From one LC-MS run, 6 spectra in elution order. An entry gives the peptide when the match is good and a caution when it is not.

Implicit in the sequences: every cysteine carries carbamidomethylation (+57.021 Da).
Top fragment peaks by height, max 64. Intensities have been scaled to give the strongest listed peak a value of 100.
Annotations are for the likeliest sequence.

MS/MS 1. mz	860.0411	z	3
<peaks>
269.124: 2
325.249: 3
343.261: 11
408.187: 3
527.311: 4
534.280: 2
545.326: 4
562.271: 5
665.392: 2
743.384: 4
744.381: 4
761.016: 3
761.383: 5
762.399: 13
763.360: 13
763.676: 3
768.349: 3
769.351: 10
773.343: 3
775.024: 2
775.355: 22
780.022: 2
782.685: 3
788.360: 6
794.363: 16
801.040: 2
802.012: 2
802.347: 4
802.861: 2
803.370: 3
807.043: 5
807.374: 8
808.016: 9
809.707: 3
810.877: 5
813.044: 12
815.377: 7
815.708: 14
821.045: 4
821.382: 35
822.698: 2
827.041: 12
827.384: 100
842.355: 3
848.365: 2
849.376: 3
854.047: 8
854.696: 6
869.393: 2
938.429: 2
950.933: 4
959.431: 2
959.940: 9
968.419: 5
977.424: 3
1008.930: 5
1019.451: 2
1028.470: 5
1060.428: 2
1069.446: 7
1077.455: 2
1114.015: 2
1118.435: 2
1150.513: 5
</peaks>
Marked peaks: 343.261 (y2 +R[Label:13C(6)]R[Label:13C(6)]), 545.326 (y4 +SD), 761.383 (y6 +TD), 1008.930 (y18^2), 1077.455 (y19^2 +H), 808.016 (y22^3 +PGN), 562.271 (b6), 849.376 (b9 +GTE), 768.349 (b16^2), 1118.435 (b22^2), 325.249 (y2-H2O), 527.311 (y4-H2O), 743.384 (y6-H2O), 744.381 (y6-NH3), 959.940 (y18-H3PO4^2), 1028.470 (y19-H3PO4^2), 1114.015 (y21-H3PO4^2), 408.187 (b5-NH3), 802.861 (b17-H3PO4^2), 968.419 (b20-H3PO4^2), 1069.446 (b22-H3PO4^2), 1150.513 (b23-H3PO4^2), 534.280 (a6), 821.382 (a9), 827.384 (parent-H3PO4^3), 854.047 (parent-H2O^3), 269.124 (internal PGN), 803.370 (b17-H3PO4^2+i)
Putative peptide: VGPGNHGTEGSGGER[Label:13C(6)]HS[Phospho]DTDSDR[Label:13C(6)]R[Label:13C(6)]
Confidence: weak
Close rivals: VGPGNHGTEGS[Phospho]GGER[Label:13C(6)]HSDTDSDR[Label:13C(6)]R[Label:13C(6)] (very weak); VGPGNHGTEGSGGER[Label:13C(6)]HSDTDS[Phospho]DR[Label:13C(6)]R[Label:13C(6)] (very weak); VGPGNHGTEGSGGER[Label:13C(6)]HSDT[Phospho]DSDR[Label:13C(6)]R[Label:13C(6)] (very weak)
Observed mass: 2577.101 Da

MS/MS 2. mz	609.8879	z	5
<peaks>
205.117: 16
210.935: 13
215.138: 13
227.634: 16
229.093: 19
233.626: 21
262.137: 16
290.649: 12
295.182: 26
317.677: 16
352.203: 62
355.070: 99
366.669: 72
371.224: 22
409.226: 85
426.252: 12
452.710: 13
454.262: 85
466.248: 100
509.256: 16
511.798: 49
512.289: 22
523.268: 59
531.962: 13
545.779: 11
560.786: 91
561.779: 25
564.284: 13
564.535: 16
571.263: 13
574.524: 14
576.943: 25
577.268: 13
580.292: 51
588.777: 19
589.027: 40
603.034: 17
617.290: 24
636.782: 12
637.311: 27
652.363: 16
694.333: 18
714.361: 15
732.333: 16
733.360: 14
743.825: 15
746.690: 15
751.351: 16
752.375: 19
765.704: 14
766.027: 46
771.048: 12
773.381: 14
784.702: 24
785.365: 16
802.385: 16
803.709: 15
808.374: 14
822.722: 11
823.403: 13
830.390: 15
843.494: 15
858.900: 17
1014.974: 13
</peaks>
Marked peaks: 295.182 (y3 +GGR[Label:13C(6)]), 352.203 (y4 +G), 409.226 (y5 +G), 205.117 (y5^2), 466.248 (y6 +G), 233.626 (y6^2), 523.268 (y7 +G), 262.137 (y7^2), 580.292 (y8 +G), 290.649 (y8^2), 637.311 (y9 +G), 694.333 (y10 +G), 751.351 (y11 +G), 808.374 (y12 +G), 1014.974 (y25^2), 766.027 (y28^3 +PGI), 371.224 (b3 +R[Label:13C(6)]AH), 452.710 (b8^2), 509.256 (b9^2 +I), 746.690 (b22^3), 765.704 (b23^3 +G), 784.702 (b24^3 +G), 803.709 (b25^3 +G), 822.722 (b26^3 +G), 830.390 (y22-H2O^2), 858.900 (y23-H2O^2), 454.262 (b4-H3PO4), 227.634 (b4-H3PO4^2), 652.363 (b6-H3PO4), 732.333 (b6-H2O), 366.669 (b6-H2O^2), 229.093 (internal GGGG)
Putative peptide: R[Label:13C(6)]AHT[Phospho]PTPGIYMGR[Label:13C(6)]PTHSGGGGGGGGGGGGGGGGR[Label:13C(6)]
Confidence: strong
Modifications: a heavy SILAC label on R1, phosphorylation on T4, a heavy SILAC label on R13 and a heavy SILAC label on R34
Calculated monoisotopic mass: 3044.4031 Da
Precursor mass error: -0.0 ppm
Observed mass: 3044.403 Da

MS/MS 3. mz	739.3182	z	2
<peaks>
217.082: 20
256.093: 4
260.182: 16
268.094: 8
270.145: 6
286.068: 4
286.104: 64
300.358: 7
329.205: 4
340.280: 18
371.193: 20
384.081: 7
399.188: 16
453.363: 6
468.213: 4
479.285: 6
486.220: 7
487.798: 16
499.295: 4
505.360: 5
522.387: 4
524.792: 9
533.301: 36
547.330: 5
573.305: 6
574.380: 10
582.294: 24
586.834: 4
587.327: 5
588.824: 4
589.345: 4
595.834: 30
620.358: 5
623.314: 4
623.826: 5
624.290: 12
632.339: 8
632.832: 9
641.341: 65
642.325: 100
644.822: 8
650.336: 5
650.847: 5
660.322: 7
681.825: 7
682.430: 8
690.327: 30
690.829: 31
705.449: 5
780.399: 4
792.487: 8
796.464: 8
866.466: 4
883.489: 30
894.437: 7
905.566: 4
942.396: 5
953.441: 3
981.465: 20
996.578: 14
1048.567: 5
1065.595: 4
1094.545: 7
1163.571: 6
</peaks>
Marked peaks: 340.280 (y3 +GK[Label:2H(4)]K[Label:2H(4)]), 453.363 (y4 +I), 620.358 (y5 +S[Phospho]), 780.399 (y6 +C), 894.437 (y7 +N), 981.465 (y8 +S), 1094.545 (y9 +L), 217.082 (b2 +SE), 384.081 (b3 +S[Phospho]), 522.387 (y5-H3PO4), 796.464 (y7-H3PO4), 883.489 (y8-H3PO4), 996.578 (y9-H3PO4), 1163.571 (y10-H3PO4), 582.294 (y10-H3PO4^2), 286.104 (b3-H3PO4), 399.188 (b4-H3PO4), 486.220 (b5-H3PO4), 690.327 (parent-H3PO4^2), 690.829 (parent-H3PO4^2+i)
Putative peptide: SES[Phospho]LSNCS[Phospho]IGK[Label:2H(4)]K[Label:2H(4)]
Confidence: very strong
Modifications: phosphorylation on S3, phosphorylation on S8, a SILAC label on K11 and a SILAC label on K12
Calculated monoisotopic mass: 1476.6172 Da
Precursor mass error: +3.1 ppm
Observed mass: 1476.622 Da

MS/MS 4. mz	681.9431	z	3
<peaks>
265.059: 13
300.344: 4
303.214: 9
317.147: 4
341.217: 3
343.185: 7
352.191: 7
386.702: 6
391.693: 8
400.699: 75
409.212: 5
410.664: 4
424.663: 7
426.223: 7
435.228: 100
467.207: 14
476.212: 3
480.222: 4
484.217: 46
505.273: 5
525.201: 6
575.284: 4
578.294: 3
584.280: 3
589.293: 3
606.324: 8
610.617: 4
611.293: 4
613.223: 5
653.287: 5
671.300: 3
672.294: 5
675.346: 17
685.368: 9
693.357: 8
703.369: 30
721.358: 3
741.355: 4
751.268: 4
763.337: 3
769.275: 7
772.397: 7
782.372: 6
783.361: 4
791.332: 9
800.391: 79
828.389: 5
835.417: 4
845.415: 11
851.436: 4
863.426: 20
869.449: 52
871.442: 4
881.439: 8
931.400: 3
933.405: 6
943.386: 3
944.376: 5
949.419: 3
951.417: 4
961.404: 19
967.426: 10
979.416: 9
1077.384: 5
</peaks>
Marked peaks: 303.214 (y2 +RK), 505.273 (y4 +SD), 606.324 (y5 +T), 703.369 (y6 +P), 352.191 (y6^2), 967.426 (y8 +PS[Phospho]), 484.217 (y8^2), 589.293 (y10^2 +PI), 613.223 (b5), 1077.384 (b9), 685.368 (y6-H2O), 343.185 (y6-H2O^2), 772.397 (y7-H3PO4), 386.702 (y7-H3PO4^2), 869.449 (y8-H3PO4), 949.419 (y8-H2O), 435.228 (y8-H3PO4^2), 769.275 (b7-H3PO4), 979.416 (b9-H3PO4), 265.059 (internal S[Phospho]P)
Putative peptide: TS[Phospho]SKESS[Phospho]PIPS[Phospho]PTSDRK
Confidence: very weak
Close rivals: TSS[Phospho]KESS[Phospho]PIPS[Phospho]PTSDRK (very weak); T[Phospho]SSKESS[Phospho]PIPS[Phospho]PTSDRK (very weak); TS[Phospho]SKES[Phospho]SPIPS[Phospho]PTSDRK (very weak)
Observed mass: 2042.807 Da

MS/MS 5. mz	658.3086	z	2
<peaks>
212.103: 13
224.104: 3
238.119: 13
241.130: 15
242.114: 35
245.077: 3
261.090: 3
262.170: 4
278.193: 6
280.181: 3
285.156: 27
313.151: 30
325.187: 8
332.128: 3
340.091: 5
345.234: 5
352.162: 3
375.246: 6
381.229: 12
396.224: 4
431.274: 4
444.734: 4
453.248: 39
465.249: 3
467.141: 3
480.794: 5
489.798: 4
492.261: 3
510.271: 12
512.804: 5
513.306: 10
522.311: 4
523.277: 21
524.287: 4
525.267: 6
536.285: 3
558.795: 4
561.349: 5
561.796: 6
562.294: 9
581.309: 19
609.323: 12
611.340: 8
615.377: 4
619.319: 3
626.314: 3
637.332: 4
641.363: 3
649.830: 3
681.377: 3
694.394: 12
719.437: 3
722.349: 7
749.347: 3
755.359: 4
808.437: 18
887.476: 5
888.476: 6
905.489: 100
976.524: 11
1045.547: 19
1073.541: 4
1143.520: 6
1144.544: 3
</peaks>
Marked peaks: 280.181 (y2 +EK[Label:2H(4)]), 381.229 (y3 +T), 510.271 (y4 +E), 581.309 (y5 +A), 694.394 (y6 +L), 808.437 (y7 +N), 905.489 (y8 +P), 453.248 (y8^2), 976.524 (y9 +A), 1143.520 (y10 +S[Phospho]), 340.091 (b3 +TAS[Phospho]), 262.170 (y2-H2O), 492.261 (y4-H2O), 887.476 (y8-H2O), 444.734 (y8-NH3^2), 1045.547 (y10-H3PO4), 523.277 (y10-H3PO4^2), 558.795 (y11-H3PO4^2), 242.114 (b3-H3PO4), 313.151 (b4-H3PO4), 637.332 (b7-H3PO4), 609.323 (parent-H3PO4^2), 212.103 (internal PN), 325.187 (internal PNL), 396.224 (internal APNL), 525.267 (internal PNLAE), 626.314 (internal PNLAET), 888.476 (y8-H2O+i)
Putative peptide: TAS[Phospho]APNLAETEK[Label:2H(4)]
Confidence: very strong
Modifications: phosphorylation on S3 and a SILAC label on K12
Calculated monoisotopic mass: 1314.6006 Da
Precursor mass error: +1.5 ppm
Observed mass: 1314.603 Da

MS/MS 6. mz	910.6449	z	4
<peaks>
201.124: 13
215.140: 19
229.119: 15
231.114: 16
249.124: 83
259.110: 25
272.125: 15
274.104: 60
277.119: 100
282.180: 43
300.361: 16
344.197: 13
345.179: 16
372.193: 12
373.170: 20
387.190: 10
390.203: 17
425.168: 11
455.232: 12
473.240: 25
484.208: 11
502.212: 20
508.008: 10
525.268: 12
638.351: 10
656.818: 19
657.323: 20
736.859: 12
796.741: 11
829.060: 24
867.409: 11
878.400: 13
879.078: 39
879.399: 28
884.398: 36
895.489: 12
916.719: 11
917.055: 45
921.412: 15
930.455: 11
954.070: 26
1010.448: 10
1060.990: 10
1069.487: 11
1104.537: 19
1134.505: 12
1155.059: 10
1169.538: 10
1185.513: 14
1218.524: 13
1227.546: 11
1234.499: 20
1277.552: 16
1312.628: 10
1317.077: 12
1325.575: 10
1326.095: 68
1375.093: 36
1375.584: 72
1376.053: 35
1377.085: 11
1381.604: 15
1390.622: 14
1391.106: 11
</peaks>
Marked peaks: 282.180 (y2 +MK[Label:2H(4)]), 525.268 (y5 +AGD), 638.351 (y6 +L), 1010.448 (y16^2), 1218.524 (y20^2), 1375.093 (y23^2 +PTD), 917.055 (y23^3), 277.119 (b2 +EF), 390.203 (b3 +I), 1069.487 (y18-H3PO4^2), 1169.538 (y20-H3PO4^2), 1277.552 (y22-H3PO4^2), 1326.095 (y23-H3PO4^2), 1390.622 (y24-H3PO4^2), 259.110 (b2-H2O), 372.193 (b3-H2O), 473.240 (b4-H2O), 249.124 (a2), 272.125 (internal GDV), 274.104 (internal TGD), 387.190 (internal ITGD), 1375.584 (y23^2+i)
Putative peptide: EFITGDVEPTDAESEWHS[Phospho]ENEEEEK[Label:2H(4)]LAGDMK[Label:2H(4)]
Confidence: weak
Close rivals: EFITGDVEPTDAES[Phospho]EWHSENEEEEK[Label:2H(4)]LAGDMK[Label:2H(4)] (very weak)
Observed mass: 3638.550 Da

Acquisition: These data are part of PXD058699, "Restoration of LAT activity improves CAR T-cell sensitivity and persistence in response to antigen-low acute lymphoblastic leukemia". Species of origin: Homo sapiens. Sample conditions: strain: Jurkat (CD22BBz CAR clone) co-incubated with NALM6; material: cells; time: 15 min co-incubation; extract: phosphopeptides (TiO2 and Fe-NTA enrichment); fraction: high pH fraction 6. The protein sample was treated with trypsin for digestion. The instrument was Q Exactive HF-X, and the fragmentation method was HCD.